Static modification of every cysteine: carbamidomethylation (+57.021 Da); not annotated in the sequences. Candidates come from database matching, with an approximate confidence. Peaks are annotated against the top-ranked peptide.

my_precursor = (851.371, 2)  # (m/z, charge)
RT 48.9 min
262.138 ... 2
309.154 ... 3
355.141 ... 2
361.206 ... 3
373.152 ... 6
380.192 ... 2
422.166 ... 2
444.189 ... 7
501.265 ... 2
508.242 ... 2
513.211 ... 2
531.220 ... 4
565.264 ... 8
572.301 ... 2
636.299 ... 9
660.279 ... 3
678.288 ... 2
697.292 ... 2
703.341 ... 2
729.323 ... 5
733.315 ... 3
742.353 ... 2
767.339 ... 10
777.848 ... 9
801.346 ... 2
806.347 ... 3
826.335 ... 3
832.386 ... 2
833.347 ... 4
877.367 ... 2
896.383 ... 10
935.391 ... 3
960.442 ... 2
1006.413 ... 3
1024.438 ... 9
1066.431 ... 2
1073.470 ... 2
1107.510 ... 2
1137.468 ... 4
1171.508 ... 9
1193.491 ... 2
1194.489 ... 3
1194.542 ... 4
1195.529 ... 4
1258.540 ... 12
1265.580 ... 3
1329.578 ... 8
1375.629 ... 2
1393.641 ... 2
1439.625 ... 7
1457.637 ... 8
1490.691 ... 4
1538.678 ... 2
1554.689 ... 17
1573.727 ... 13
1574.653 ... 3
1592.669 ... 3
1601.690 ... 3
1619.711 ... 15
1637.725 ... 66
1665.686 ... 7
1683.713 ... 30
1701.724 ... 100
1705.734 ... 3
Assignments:
262.138	y2
309.154	b3-CH4SO
355.141	b3-H2O
361.206	y3
373.152	b3
380.192	b4-CH4SO
444.189	b4
501.265	y5-CH4SO
508.242	y4
513.211	b5-H2O
531.220	b5
565.264	y5
572.301	y6-CH4SO
636.299	y6
660.279	b6-H2O
678.288	b6
703.341	y7-CH4SO
729.323	y13++
742.353	b7-CH4SO
767.339	y7
777.848	y14++
806.347	b7
832.386	y8-CH4SO
896.383	y8
935.391	b8
960.442	y9-CH4SO
1024.438	y9
1066.431	b9
1073.470	b10-CH4SO
1107.510	y10-CH4SO
1137.468	b10
1171.508	y10
1194.489	b11
1194.542	y11-CH4SO
1258.540	y11
1265.580	y12-CH4SO
1329.578	y12
1393.641	y13-CH4SO
1439.625	y13-H2O
1457.637	y13
1490.691	y14-CH4SO
1554.689	y14
1701.724	prec
Likeliest peptide: M[Oxidation]PQASFQEMAGM[Oxidation]VDK - very strong
Formula: C70H112N18O25S3 | Explained intensity: 64% | Bond coverage: 13 of 14 | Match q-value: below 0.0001 | From protein: Albumin 2 (alb2, Q03156)

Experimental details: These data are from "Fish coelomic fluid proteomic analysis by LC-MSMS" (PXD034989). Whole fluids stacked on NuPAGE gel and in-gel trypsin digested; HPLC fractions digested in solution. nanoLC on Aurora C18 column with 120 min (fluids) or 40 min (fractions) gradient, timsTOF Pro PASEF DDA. Proteolytic enzyme: trypsin. Instrument | timsTOF Pro.